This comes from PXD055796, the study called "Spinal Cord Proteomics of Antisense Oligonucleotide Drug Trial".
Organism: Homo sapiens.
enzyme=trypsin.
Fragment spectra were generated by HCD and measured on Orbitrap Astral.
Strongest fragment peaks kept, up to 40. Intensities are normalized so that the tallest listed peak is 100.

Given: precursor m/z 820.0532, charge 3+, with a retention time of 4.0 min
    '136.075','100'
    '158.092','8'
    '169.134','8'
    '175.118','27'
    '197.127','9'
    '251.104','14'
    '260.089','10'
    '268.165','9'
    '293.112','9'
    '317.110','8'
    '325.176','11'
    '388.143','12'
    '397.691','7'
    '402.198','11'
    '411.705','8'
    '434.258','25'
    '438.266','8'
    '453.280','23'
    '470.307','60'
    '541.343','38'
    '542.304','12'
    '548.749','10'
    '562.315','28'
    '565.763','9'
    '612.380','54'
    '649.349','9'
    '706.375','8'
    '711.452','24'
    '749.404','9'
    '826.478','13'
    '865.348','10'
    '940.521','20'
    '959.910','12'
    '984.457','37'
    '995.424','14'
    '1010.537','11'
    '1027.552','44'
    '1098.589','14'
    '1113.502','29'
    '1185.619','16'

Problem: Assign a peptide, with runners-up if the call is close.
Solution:
* [TMTpro]-EQSGDYEC[Carbamidomethyl]SASNDVAAPVVR (99%)

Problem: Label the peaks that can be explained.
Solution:
175.12 → y_1
470.31 → y_4
541.34 → y_5
612.38 → y_6
711.45 → y_7
826.48 → y_8
940.52 → y_9
1027.55 → y_10
1098.59 → y_11
1185.62 → y_12
434.26 → b_1
562.32 → b_2
649.35 → b_3
706.38 → b_4
984.46 → b_6
1113.50 → b_7
158.09 → y_1-NH3
453.28 → y_4-NH3
169.13 → PV-CO internal
197.13 → PV internal
260.09 → SGD internal
268.17 → APV internal
293.11 → YE internal
317.11 → SND internal
388.14 → QSGD internal
136.08 → imm. Y

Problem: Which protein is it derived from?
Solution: Neurotrimin (NTM, Q9P121), residues 194 to 213.